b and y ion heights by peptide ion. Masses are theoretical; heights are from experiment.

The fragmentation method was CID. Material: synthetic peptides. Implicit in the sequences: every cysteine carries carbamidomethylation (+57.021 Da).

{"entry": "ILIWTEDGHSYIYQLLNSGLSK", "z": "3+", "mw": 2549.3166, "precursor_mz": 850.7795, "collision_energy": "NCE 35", "mzs": [303.1663, 340.2595, 347.2289, 404.2504, 480.2797, 491.2824, 526.3388, 533.2719, 561.8113, 576.7878, 605.3253, 618.3533, 627.3865, 658.3195, 714.8615, 718.4094, 743.4010, 756.4291, 796.3932, 831.4935, 840.4412, 860.4225, 871.4560, 897.9547, 916.9645, 928.4775, 959.5520, 962.4760, 973.5065, 1012.9998, 1030.5281, 1065.5364, 1074.0441, 1102.5548, 1106.0394, 1122.6154, 1152.5684, 1159.0968, 1162.5815, 1202.6128, 1219.1235, 1235.6995, 1315.6317, 1428.7158, 1591.7792, 1719.8376], "intensities": [1, 5, 3, 9, 2, 12, 5, 2, 7, 3, 40, 4, 5, 11, 17, 64, 3, 5, 21, 33, 3, 49, 4, 5, 100, 3, 20, 12, 38, 21, 23, 7, 26, 17, 31, 15, 2, 45, 62, 20, 4, 4, 13, 20, 5, 1], "annotation": ["y6 2+", "b3", "y3", "y4", "y9 2+", "y5", "b4", "b9 2+", "y10 2+", "b10 2+", "y6", "y11 2+", "b5", "b11 2+", "b12 2+", "y7", "y13 2+", "b6", "b13 2+", "y8", "y15 2+", "b14 2+", "b7", "y16 2+", "b15 2+", "b8", "y9", "y17 2+", "b16 2+", "y18 2+", "b17 2+", "b9", "b18 2+", "b19 2+", "y19 2+", "y10", "b10", "b20 2+", "y20 2+", "b21 2+", "y21 2+", "y11", "b11", "b12", "b13", "b14"]}

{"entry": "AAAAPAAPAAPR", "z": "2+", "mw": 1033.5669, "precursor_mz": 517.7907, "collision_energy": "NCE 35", "mzs": [175.1190, 214.1186, 272.1717, 285.1557, 343.2088, 375.7165, 382.2085, 411.2350, 446.7536, 453.2456, 482.2722, 511.2987, 524.2827, 582.3358, 621.3355, 653.3729, 750.4257, 763.4097, 821.4628, 860.4625, 892.4999], "intensities": [4, 13, 5, 29, 1, 43, 4, 13, 8, 8, 4, 16, 4, 5, 2, 4, 100, 3, 2, 1, 1], "annotation": ["y1", "b3", "y2", "b4", "y3", "y8 2+", "b5", "y9 2+", "y10 2+", "b6", "y11 2+", "y5", "b7", "y6", "b8", "y7", "y8", "b10", "y9", "b11", "y10"]}

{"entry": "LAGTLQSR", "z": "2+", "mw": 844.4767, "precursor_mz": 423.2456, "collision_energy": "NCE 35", "mzs": [175.1190, 185.1284, 242.1499, 252.1505, 262.1510, 331.1850, 343.1976, 366.7036, 390.2096, 456.2816, 503.2936, 584.3402, 604.3413, 661.3628, 732.3999], "intensities": [2, 29, 4, 1, 9, 5, 11, 5, 20, 6, 29, 6, 7, 100, 12], "annotation": ["y1", "b2", "b3", "y4 2+", "y2", "y6 2+", "b4", "y7 2+", "y3", "b5", "y4", "b6", "y5", "y6", "y7"]}

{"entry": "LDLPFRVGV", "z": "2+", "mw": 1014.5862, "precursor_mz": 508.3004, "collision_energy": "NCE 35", "mzs": [175.1077, 229.1183, 274.1761, 337.7029, 342.2024, 394.2449, 421.2502, 430.2773, 439.2551, 449.7609, 577.3456, 586.3235, 674.3984, 742.4246, 787.4825, 841.4930, 898.5145, 902.5094], "intensities": [3, 11, 3, 13, 27, 40, 2, 7, 2, 6, 7, 2, 100, 5, 14, 6, 2, 2], "annotation": ["y2", "b2", "y3", "y6 2+", "b3", "y7 2+", "b7 2+", "y4", "b4", "b8 2+", "y5", "b5", "y6", "b6", "y7", "b7", "b8", "y8"]}

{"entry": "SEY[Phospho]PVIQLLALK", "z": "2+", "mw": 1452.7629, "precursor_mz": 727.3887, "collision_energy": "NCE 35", "mzs": [217.0819, 260.1969, 331.2340, 444.3181, 460.1116, 497.8366, 557.4021, 619.3514, 656.2327, 683.8727, 685.4607, 769.3168, 798.5447, 897.3754, 994.6660, 1010.4594, 1123.5435, 1194.5806, 1237.6956, 1307.6647], "intensities": [3, 2, 8, 6, 40, 3, 10, 37, 7, 2, 22, 9, 15, 9, 100, 5, 8, 4, 22, 4], "annotation": ["b2", "y2", "y3", "y4", "b3", "y9 2+", "y5", "y10 2+", "b5", "y11 2+", "y6", "b6", "y7", "b7", "y9", "b8", "b9", "b10", "y10", "b11"]}

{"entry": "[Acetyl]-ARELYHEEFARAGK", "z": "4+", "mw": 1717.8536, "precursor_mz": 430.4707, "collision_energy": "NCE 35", "mzs": [147.1128, 200.1030, 204.1343, 251.6584, 256.6450, 260.1451, 270.1561, 271.4732, 275.1714, 303.1592, 314.4874, 325.1927, 338.1767, 348.8456, 357.5016, 389.7140, 399.1987, 403.2000, 406.5244, 406.7061, 440.8947, 454.2352, 471.2274, 482.2371, 483.9089, 502.3096, 505.9161, 512.2827, 522.7647, 524.9233, 535.7487, 604.2964, 609.2829, 644.8015, 649.3780, 675.3461, 778.4206, 812.4050, 907.4632], "intensities": [3, 1, 3, 2, 2, 4, 4, 2, 6, 7, 3, 22, 2, 100, 3, 12, 29, 24, 3, 49, 13, 38, 32, 27, 13, 10, 10, 55, 76, 89, 59, 11, 18, 3, 11, 77, 8, 2, 4], "annotation": ["y1", "b3 2+", "y2", "y5 2+", "b4 2+", "y7 3+", "b2", "b6 3+", "y3", "y8 3+", "b7 3+", "y6 2+", "b5 2+", "y9 3+", "b8 3+", "y7 2+", "b3", "y10 3+", "b9 3+", "b6 2+", "y11 3+", "y8 2+", "b7 2+", "b11 3+", "y12 3+", "y5", "b12 3+", "b4", "y9 2+", "b13 3+", "b8 2+", "y10 2+", "b9 2+", "b10 2+", "y6", "b5", "y7", "b6", "y8"]}

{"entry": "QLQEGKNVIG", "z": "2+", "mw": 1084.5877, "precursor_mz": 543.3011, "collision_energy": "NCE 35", "mzs": [189.1234, 242.1499, 342.6874, 370.2085, 399.7089, 422.7298, 449.2431, 479.2718, 499.2511, 505.7851, 530.3297, 556.2725, 587.3511, 684.3675, 716.3937, 798.4105, 844.4523, 897.4789], "intensities": [11, 6, 1, 8, 3, 4, 57, 1, 6, 100, 2, 3, 10, 3, 9, 2, 11, 35], "annotation": ["y2", "b2", "b6 2+", "b3", "b7 2+", "y8 2+", "b8 2+", "y9 2+", "b4", "b9 2+", "y5", "b5", "y6", "b6", "y7", "b7", "y8", "b8"]}

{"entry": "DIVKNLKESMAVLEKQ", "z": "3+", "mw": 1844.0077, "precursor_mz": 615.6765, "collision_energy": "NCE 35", "mzs": [202.6106, 228.6445, 229.1183, 275.1714, 328.1867, 342.2080, 404.2140, 453.2417, 456.2816, 470.7767, 514.2928, 517.2980, 570.3246, 579.8130, 581.8105, 616.3665, 638.3525, 664.8658, 683.4086, 687.4036, 695.3740, 721.4078, 759.4214, 785.9291, 808.9556, 811.5036, 818.4440, 849.9766, 905.4761, 940.5462, 1027.5782, 1034.5187, 1158.6188, 1229.6559, 1328.7242, 1441.8083], "intensities": [4, 4, 17, 14, 10, 4, 16, 2, 6, 13, 8, 45, 8, 7, 7, 2, 5, 11, 29, 57, 18, 20, 28, 43, 71, 13, 13, 100, 19, 5, 2, 11, 2, 2, 6, 4], "annotation": ["y3 2+", "b4 2+", "b2", "y2", "b3", "b6 2+", "y3", "y8 2+", "b4", "b8 2+", "b9 2+", "y4", "b5", "b10 2+", "y10 2+", "y5", "y11 2+", "b12 2+", "b6", "y6", "y12 2+", "b13 2+", "y13 2+", "b14 2+", "y14 2+", "b7", "y7", "b15 2+", "y8", "b8", "b9", "y9", "b10", "b11", "b12", "b13"]}

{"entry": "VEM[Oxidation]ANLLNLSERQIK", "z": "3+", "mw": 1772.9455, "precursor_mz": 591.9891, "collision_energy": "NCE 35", "mzs": [229.1183, 376.1537, 494.2827, 544.3566, 550.8248, 561.2337, 607.3668, 664.3882, 674.3178, 699.9068, 757.8852, 773.4245, 837.9458], "intensities": [12, 5, 3, 3, 11, 3, 5, 14, 2, 32, 17, 100, 37], "annotation": ["b2", "b3", "y8 2+", "y4", "y9 2+", "b5", "y10 2+", "y11 2+", "b6", "y12 2+", "b13 2+", "y13 2+", "y14 2+"]}

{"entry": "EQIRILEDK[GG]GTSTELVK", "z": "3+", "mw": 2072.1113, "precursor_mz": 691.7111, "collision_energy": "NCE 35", "mzs": [244.6576, 246.1812, 258.1085, 359.2653, 371.1925, 417.7320, 441.7558, 488.3079, 499.2693, 527.2936, 538.8010, 589.3555, 596.3144, 620.3382, 640.3777, 648.8489, 660.8357, 676.3876, 699.3728, 717.3777, 742.8888, 753.4617, 773.9198, 777.4352, 793.4127, 834.4567, 851.9703, 857.9340, 882.5043, 908.5124, 914.4760, 964.0102, 972.5416, 997.5313, 1076.5946, 1191.6216, 1320.6642], "intensities": [1, 4, 3, 6, 1, 1, 2, 8, 2, 9, 42, 13, 38, 15, 11, 12, 21, 30, 2, 11, 3, 30, 8, 27, 3, 100, 20, 4, 29, 33, 7, 22, 2, 24, 5, 4, 3], "annotation": ["y4 2+", "y2", "b2", "y3", "b3", "y8 2+", "b7 2+", "y4", "b8 2+", "b4", "y9 2+", "y5", "y10 2+", "b9 2+", "b5", "b10 2+", "y11 2+", "y6", "b11 2+", "y12 2+", "b12 2+", "b6", "y13 2+", "y7", "b13 2+", "y8", "y14 2+", "b14 2+", "b7", "y15 2+", "b15 2+", "b16 2+", "y16 2+", "b8", "y9", "y10", "y11"]}